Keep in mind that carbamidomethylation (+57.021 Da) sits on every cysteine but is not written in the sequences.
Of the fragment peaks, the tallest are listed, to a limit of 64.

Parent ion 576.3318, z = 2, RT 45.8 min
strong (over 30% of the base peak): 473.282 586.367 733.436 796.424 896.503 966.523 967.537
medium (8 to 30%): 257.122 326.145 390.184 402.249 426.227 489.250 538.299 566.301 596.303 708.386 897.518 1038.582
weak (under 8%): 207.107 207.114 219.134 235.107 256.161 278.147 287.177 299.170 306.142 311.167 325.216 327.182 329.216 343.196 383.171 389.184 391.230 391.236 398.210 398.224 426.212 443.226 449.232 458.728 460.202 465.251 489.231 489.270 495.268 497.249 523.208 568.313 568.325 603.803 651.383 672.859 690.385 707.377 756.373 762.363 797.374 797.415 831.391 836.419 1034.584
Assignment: LAAYFIAVQR
Match confidence: 99%
Precursor error: -0.7 ppm; Explained intensity: 46%; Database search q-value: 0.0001
Fragment ions: 402.249 = y3, 473.282 = y4, 586.367 = y5, 733.436 = y6, 896.503 = y7, 967.537 = y8, 1038.582 = y9, 256.161 = b3, 566.301 = b5, 538.299 = a5, 207.114 = int AY-CO, 235.107 = int AY, 299.170 = int AVQ

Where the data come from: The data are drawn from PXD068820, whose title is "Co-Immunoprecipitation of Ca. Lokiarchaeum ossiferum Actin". The material is from Candidatus Lokiarchaeum ossiferum. Sample details: material: formaldehyde-crosslinked cell lysate; treatment: anti-Lokiactin antibody pull-down; extract: immunoprecipitation, on-bead digest. Proteolytic enzyme: trypsin. Acquired on timsTOF HT.